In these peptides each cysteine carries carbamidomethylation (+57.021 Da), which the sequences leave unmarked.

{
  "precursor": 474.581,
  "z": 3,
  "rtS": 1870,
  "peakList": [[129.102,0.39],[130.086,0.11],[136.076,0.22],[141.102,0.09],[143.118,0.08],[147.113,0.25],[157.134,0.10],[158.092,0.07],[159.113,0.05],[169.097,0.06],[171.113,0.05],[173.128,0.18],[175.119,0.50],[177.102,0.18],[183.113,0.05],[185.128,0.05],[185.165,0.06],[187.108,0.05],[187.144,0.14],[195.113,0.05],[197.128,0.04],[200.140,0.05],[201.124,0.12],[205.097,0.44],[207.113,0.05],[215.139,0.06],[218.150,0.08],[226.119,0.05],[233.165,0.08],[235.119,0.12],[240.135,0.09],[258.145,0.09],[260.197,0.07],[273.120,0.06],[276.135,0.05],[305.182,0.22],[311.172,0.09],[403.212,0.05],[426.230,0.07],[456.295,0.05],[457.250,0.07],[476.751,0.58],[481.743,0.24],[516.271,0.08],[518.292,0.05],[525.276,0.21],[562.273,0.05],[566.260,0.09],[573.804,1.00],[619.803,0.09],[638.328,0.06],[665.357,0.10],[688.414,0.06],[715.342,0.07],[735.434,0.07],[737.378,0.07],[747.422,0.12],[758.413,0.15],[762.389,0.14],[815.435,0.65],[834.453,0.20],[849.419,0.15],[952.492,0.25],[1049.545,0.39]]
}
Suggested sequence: FGAPPHGGGGIGLER (0.99)
Modified residues: none
Calculated mass: 1420.7211 Da
Matched intensity: 52%
Bond coverage: 7 of 14
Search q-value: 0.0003
Neutral mass: 1420.721 Da
Order taken from the database: F1-G2, G8-E14
Ion assignments: 175.119 y1 +R | 758.413 y8 | 815.435 y9 +G | 952.492 y10 +H | 476.751 y10^2+ | 1049.545 y11 +P | 525.276 y11^2+ | 573.804 y12^2+ +P | 205.097 b2 +FG | 276.135 b3 +A | 158.092 y1-NH3 | 516.271 y11-H2O^2+ | 177.102 a2 | 141.102 internal AP-CO | 143.118 internal GI-CO | 169.097 internal AP | 171.113 internal GI | 195.113 internal PP | 226.119 internal GAP | 235.119 internal PH

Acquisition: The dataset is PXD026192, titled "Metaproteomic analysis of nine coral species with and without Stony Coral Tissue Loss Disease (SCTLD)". Sample details: organism: Dichocoenia stokesii; material: coral nubbin (tissue with skeleton). Enzymatic digestion was performed using trypsin. Spectra from Orbitrap Fusion Lumos.